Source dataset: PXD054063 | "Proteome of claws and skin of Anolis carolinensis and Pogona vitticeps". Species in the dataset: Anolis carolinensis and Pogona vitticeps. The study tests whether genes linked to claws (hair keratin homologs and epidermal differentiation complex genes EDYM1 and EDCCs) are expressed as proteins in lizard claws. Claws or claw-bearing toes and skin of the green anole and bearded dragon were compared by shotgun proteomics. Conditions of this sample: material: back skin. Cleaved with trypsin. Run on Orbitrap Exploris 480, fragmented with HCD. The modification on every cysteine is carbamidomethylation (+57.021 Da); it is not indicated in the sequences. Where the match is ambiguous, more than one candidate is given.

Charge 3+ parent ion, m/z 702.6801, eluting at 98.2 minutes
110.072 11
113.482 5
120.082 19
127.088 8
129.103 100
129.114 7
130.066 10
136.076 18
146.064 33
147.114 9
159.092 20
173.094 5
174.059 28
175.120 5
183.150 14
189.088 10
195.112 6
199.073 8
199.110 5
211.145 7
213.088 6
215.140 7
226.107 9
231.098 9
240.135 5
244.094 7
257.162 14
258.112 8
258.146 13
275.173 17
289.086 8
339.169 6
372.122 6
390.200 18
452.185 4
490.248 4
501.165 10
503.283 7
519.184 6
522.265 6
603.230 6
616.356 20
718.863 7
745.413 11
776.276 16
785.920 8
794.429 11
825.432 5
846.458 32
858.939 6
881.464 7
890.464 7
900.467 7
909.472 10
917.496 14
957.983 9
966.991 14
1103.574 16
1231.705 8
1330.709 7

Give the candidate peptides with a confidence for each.
  (ac)-MDTEQEVKWATELIDQK (near certain)

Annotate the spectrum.
147.11 y1, 275.17 y2, 390.20 y3, 503.28 y4, 745.41 y6, 846.46 y7, 917.50 y8, 1103.57 y9, 794.43 y13 2+, 858.94 y14 2+, 909.47 y15 2+, 966.99 y16 2+, 174.06 b1, 289.09 b2, 519.18 b4, 776.28 b6, 129.10 y1-H2O, 257.16 y2-H2O, 258.15 y2-NH3, 900.47 y8-NH3, 785.92 y13-NH3 2+, 957.98 y16-H2O 2+, 372.12 b3-H2O, 501.17 b4-H2O, 146.06 a1, 173.09 int(AT), 213.09 int(TE-H2O), 231.10 int(TE), 244.09 int(DQ), 159.09 imm(W)

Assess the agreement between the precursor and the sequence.
From the calculated m/z, 702.6735, an error of +9.4 ppm follows.

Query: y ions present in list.
y1, y2, y3, y4, y6, y7, y8, y9, y13, y14, y15 and y16.

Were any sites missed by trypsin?
Number missed: 1, directly after K8.

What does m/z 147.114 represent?
At m/z 147.114: y1, corresponding to the last residue (K), charge 1+.